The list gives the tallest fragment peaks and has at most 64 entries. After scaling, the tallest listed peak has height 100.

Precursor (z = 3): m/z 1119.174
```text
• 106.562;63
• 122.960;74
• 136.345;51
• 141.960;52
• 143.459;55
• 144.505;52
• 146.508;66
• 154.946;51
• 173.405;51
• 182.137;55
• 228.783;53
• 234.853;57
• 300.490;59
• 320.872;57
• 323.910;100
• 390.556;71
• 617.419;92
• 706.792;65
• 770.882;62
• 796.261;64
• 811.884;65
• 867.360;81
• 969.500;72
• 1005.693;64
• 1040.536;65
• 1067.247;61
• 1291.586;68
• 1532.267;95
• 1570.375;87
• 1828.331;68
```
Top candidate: no reliable match
Precursor neutral mass: 3354.500 Da

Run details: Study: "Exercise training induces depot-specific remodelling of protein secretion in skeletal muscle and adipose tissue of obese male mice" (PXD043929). The sample was prepared from Mus musculus. The sample: material: visceral (epididymal) adipose tissue explant secretome; treatment: exercise training; health: obese; medium: EX-CELL 325 PF CHO serum-free medium. The digestion used trypsin.